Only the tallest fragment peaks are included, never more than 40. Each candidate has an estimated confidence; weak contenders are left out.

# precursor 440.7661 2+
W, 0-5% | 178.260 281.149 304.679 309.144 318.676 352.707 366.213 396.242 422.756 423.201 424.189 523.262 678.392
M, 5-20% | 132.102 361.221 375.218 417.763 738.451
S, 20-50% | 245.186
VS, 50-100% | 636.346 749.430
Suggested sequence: AAGSHVIIL - secure
Intensity explained: 87%; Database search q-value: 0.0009; Organism: Homo sapiens; Order taken from the database: G3-H5
Peak annotations: y1 = 132.102, y2 = 245.186, b7^2 = 318.676, b8-18^2 = 366.213, b8^2 = 375.218, y8-18^2 = 396.242, b5 = 424.189, b6 = 523.262, b7 = 636.346, y7 = 738.451, b8 = 749.430

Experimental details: Biological source: Homo sapiens. Sample conditions: material: brain tumor tissue; clinical group: medulloblastoma; extract: HLA class I immunoprecipitation (W6/32). The peptides were analyzed without enzymatic digestion. The mass spectrometer used was Orbitrap Fusion Lumos, with CID as the fragmentation method.